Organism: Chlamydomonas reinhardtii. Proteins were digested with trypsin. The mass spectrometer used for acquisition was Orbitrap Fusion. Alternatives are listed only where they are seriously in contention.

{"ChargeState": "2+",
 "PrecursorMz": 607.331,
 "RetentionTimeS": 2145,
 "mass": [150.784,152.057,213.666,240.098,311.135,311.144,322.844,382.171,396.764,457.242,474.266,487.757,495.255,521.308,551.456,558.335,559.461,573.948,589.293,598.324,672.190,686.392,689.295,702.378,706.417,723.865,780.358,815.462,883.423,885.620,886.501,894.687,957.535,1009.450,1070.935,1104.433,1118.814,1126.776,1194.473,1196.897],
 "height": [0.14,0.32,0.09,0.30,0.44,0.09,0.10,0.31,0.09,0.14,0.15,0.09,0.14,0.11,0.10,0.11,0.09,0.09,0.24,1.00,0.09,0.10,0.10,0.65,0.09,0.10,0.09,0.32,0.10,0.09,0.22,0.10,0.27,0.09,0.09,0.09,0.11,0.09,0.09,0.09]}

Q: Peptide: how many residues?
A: Length: 11 residues.

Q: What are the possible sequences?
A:
- QQAAIIDQQAK: 0.99

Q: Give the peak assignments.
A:
precursor-H2O++: 598.324
y6+: 702.378
b3-NH3+: 311.135
y7+: 815.462
b4-NH3+: 382.171
b2-NH3+: 240.098
y9+: 957.535
y5+: 589.293
y8+: 886.501
y4+: 474.266
b5-NH3+: 495.255
y4-NH3+: 457.242

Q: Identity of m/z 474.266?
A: The signal at m/z 474.266 corresponds to y4+, namely the last 4 residues (QQAK), charge 1+.

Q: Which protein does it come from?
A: Uncharacterized protein (CHLRE_06g278125v5, A0A2K3DNX1), residues 813 to 823 (other genes whose proteins hold it: 1).

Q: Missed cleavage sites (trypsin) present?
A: It has none.